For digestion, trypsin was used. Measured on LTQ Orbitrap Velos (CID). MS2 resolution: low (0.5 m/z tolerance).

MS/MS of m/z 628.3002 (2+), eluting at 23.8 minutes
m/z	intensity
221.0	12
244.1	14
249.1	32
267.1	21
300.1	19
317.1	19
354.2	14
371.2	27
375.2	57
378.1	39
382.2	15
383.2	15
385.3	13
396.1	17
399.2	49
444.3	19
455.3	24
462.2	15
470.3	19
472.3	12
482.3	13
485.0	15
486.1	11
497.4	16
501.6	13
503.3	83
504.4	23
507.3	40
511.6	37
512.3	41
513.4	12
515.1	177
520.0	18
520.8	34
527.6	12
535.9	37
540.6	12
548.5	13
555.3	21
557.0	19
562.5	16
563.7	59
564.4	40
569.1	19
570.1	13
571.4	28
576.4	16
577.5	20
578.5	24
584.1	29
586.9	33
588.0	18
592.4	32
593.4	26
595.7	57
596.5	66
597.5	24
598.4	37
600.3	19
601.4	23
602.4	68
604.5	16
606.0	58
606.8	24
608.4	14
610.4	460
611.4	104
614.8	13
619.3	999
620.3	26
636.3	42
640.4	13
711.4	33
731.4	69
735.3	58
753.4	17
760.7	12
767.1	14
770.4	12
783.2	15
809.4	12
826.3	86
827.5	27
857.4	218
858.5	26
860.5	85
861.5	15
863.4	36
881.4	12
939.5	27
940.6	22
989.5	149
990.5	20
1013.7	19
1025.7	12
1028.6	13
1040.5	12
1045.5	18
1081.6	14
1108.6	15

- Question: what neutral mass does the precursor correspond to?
  The calculation (m/z − 1.00728) × 2 returns 1254.586 Da.

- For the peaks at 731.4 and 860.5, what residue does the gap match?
  The residue mass of glutamate (E) is 129.0, which matches the gap of 129.1.

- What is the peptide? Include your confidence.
  EHEEEVQSLR 99%

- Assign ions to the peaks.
  b2-H2O 249.1; b2 267.1; y3 375.2; b3-H2O 378.1; y4 503.3; y4 M+1 504.4; b4-H2O 507.3; y5 602.4; prec-H2O++ 619.3; b5-H2O 636.3; y6 731.4; b6-H2O 735.3; y7 860.5; y7 M+1 861.5; b7-H2O 863.4; y8 989.5; y8 M+1 990.5